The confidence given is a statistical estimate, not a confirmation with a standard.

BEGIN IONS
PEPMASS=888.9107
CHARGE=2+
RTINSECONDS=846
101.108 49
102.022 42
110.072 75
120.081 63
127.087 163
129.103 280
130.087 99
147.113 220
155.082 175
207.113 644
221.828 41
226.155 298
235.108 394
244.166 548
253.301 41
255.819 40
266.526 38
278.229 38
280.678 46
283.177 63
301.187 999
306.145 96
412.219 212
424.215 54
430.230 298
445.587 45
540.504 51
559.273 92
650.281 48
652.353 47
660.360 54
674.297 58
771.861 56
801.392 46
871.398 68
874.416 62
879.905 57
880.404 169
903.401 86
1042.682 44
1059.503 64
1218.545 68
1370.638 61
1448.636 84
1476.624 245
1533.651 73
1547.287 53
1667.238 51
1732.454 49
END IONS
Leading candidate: SFATSSHRNTEEEGPK
Confidence in the match: very high
Modified residues: none; Monoisotopic mass: 1775.8075 Da; Intensity explained: 87%; Bond coverage: 10 of 15; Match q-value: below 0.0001; From protein: Bcl-2-associated transcription factor 1 (Bclaf1, Q8K019); Location: 420-435; Protein's organism: Mus musculus
Fragment assignments:
* 147.113 = y1
* 244.166 = y2
* 301.187 = y3
* 430.230 = y4
* 559.273 = y5
* 903.401 = y8
* 1059.503 = y9
* 1370.638 = y12
* 771.861 = y14(2+)
* 235.108 = b2
* 306.145 = b3
* 874.416 = b8
* 1218.545 = b11
* 674.297 = b12(2+)
* 1476.624 = b13
* 1533.651 = b14
* 129.103 = y1-H2O
* 130.087 = y1-NH3
* 226.155 = y2-H2O
* 283.177 = y3-H2O
* 412.219 = y4-H2O
* 207.113 = a2
* 1448.636 = a13
* 879.905 = precursor-H2O(2+)
* 880.404 = precursor-NH3(2+)
* 127.087 = GP-CO internal
* 155.082 = GP internal
* 101.108 = immonium K
* 110.072 = immonium H
* 120.081 = immonium F

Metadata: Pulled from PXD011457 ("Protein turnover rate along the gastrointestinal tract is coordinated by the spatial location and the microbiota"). Sample origin: Mus musculus. The study measures protein turnover and expression of intestinal epithelial cell proteins in mice by in vivo stable isotope labelling over time. Five intestinal segments are compared, and germ-free mice are compared with conventionally raised mice. Epithelial cells were lysed in boiling SDS buffer, digested with LysC by FASP and fractionated by SAX into pH fractions. Mucus samples were prepared by FASP with guanidinium chloride. Analysis was by nanoLC-MS/MS on a Q Exactive. Sample conditions: fraction: SAX fraction pH 11. For these spectra the fragmentation method was HCD.